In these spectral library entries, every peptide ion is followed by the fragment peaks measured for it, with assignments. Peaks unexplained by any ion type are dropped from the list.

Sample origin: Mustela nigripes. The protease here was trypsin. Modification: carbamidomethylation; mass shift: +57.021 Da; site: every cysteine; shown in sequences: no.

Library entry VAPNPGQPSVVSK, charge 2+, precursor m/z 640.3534
171.112: I = 3 <b2>
184.108: I = 15 <int PN-CO>
212.103: I = 69 <int PN>
234.145: I = 13 <y2>
283.140: I = 17 <int APN>
333.214: I = 8 <y3>
366.181: I = 3 <int PNPG>
383.229: I = 3 <int PSVV>
449.754: I = 25 <y9++>
494.238: I = 6 <int PNPGQ>
506.777: I = 3 <y10++>
555.302: I = 11 <y11++>
590.817: I = 3 <y12++>
598.361: I = 3 <y6-H2O>
616.368: I = 51 <y6>
726.414: I = 3 <y7-H2O>
727.405: I = 4 <y7-NH3>
801.446: I = 11 <y8>
880.492: I = 3 <y9-H2O>
898.499: I = 100 <y9>
1012.537: I = 8 <y10>
1109.600: I = 4 <y11>
Confidence in the match: 99%

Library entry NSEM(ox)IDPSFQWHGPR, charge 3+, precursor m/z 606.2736
174.088: I = 57 <a2>
175.119: I = 40 <y1>
202.083: I = 29 <b2>
272.172: I = 22 <y2>
313.114: I = 18 <b3-H2O>
314.103: I = 17 <b3-NH3>
329.193: I = 100 <y3>
364.120: I = 16 <int SEM(ox)>
449.220: I = 16 <y4-NH3>
461.136: I = 16 <b4-NH3>
466.254: I = 84 <y4>
507.746: I = 21 <y8++>
547.263: I = 21 <y9-H2O++>
556.281: I = 79 <y9++>
573.230: I = 20 <b5-H2O>
652.326: I = 63 <y5>
780.392: I = 51 <y6>
1014.494: I = 19 <y8>
1111.550: I = 87 <y9>
Confidence in the match: 99%